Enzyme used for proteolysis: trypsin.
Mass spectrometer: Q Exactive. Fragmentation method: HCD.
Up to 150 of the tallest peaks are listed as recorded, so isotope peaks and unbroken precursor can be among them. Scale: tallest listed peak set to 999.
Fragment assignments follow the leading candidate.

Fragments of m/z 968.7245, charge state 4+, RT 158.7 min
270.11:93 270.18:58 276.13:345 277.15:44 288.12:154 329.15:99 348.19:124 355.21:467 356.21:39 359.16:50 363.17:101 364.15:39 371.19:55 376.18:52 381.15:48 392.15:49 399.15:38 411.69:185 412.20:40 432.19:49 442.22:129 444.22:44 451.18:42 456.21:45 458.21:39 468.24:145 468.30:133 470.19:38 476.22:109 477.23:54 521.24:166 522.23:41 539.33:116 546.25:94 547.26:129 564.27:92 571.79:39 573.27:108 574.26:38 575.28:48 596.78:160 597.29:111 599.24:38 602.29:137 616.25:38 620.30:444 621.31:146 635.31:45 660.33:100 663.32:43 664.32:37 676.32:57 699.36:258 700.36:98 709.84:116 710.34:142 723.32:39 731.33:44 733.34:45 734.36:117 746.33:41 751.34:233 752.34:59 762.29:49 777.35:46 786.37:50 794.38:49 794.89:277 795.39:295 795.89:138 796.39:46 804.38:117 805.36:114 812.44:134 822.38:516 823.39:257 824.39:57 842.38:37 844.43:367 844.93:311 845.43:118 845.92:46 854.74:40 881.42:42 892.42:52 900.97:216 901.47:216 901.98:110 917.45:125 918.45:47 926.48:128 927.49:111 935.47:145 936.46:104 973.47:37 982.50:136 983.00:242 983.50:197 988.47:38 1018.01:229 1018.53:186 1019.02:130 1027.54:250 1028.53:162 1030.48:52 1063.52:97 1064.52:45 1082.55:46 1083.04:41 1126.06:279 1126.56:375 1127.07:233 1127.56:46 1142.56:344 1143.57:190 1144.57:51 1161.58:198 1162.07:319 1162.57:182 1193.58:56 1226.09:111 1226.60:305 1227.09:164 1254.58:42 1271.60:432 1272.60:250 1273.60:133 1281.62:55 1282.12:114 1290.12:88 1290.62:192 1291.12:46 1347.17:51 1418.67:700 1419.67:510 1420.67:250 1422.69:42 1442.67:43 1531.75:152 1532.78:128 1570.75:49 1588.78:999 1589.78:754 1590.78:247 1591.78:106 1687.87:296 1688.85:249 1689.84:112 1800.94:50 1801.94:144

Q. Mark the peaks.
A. {"1588.78": "y14", "1589.78": "y14+i", "1418.67": "y12", "1419.67": "y12+i", "355.21": "y3", "1271.60": "y11", "844.43": "y15²⁺", "276.13": "internal FQ", "1142.56": "y10", "1162.07": "b21-H2O²⁺", "844.93": "y15²⁺+i", "1687.87": "y15", "795.39": "y14²⁺+i", "794.89": "y14²⁺", "699.36": "y6", "1027.54": "y9", "1272.60": "y11+i", "1420.67": "y12+2i", "1590.78": "y14+2i", "983.00": "y17²⁺+i", "1018.01": "y18²⁺", "900.97": "y16²⁺", "901.47": "y16²⁺+i", "983.50": "y17²⁺+2i", "1143.57": "y10+i", "1018.53": "b9-H2O", "1162.57": "b21-H2O²⁺+i", "1028.53": "y9+i", "1531.75": "y13", "710.34": "y12²⁺+i", "795.89": "y14²⁺+2i", "982.50": "y17²⁺", "812.44": "y7", "468.30": "y4", "1273.60": "y11+2i", "926.48": "y8", "348.19": "internal AYL", "845.43": "y15²⁺+2i", "539.33": "y5", "709.84": "y12²⁺", "927.49": "y8+i", "901.98": "y16²⁺+2i", "1591.78": "y14+3i", "363.17": "internal FQS", "329.15": "internal QEA", "270.18": "internal LVG", "371.19": "internal LQE", "1144.57": "y10+2i", "1800.94": "y16", "786.37": "y14-NH3²⁺", "392.15": "internal FED", "1570.75": "y14-H2O", "796.39": "y14²⁺+3i", "1082.55": "y19²⁺", "277.15": "internal YL", "1254.58": "y11-NH3", "364.15": "internal EAY", "356.21": "y3+i", "571.79": "y10²⁺"}

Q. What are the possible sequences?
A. {"LRFQSSAVM(ox)ALQEAC(cam)EAYLVGLFEDTNLC(cam)AIHAK": "99%"}

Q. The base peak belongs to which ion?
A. At m/z 1588.78 the ion is y14, which denotes the last 14 residues (GLFEDTNLCAIHAK), charge 1+.

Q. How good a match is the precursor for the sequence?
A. Using the theoretical m/z of 968.7259, one obtains an error of -1.4 ppm.

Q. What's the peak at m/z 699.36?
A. For m/z 699.36, the assignment is y6: the last 6 residues (CAIHAK), charge 1+.

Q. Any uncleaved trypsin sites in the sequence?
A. 1 skipped, after R2.